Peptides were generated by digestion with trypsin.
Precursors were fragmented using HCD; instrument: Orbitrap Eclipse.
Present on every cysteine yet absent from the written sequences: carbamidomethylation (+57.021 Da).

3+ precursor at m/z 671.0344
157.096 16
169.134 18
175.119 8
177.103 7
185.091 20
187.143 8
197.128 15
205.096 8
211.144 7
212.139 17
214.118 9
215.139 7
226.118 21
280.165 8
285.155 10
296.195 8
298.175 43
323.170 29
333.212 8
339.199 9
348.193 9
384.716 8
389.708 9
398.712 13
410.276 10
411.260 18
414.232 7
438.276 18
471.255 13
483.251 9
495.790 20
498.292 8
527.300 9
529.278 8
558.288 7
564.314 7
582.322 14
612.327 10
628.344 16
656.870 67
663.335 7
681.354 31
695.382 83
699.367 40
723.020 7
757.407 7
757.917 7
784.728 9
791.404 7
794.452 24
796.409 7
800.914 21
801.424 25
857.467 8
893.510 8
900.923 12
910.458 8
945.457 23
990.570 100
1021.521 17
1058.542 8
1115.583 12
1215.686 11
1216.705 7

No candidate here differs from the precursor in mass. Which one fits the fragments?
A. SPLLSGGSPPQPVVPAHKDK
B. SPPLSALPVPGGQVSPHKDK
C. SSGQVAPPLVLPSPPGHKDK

Answer: A
Matches (b and y ions) = 20 for A, 2 for B and 2 for C.

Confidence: 0.98
Fragment assignments:
  527.300 y4
  695.382 y6 +PA
  348.193 y6^2
  794.452 y7 +V
  893.510 y8 +V
  990.570 y9 +P
  495.790 y9^2
  1215.686 y11 +PQ
  656.870 y12^2 +P
  757.407 y15^2 +GGS
  800.914 y16^2 +S
  857.467 y17^2 +L
  185.091 b2 +SP
  298.175 b3 +L
  411.260 b4 +L
  498.292 b5 +S
  612.327 b7 +GG
  699.367 b8 +S
  796.409 b9 +P
  1021.521 b11 +PQ
  280.165 b3-H2O
  681.354 b8-H2O
  157.096 a2
  169.134 internal PV-CO
  197.128 internal PV
  211.144 internal PL
  226.118 internal PQ
  296.195 internal PVV
  323.170 internal PPQ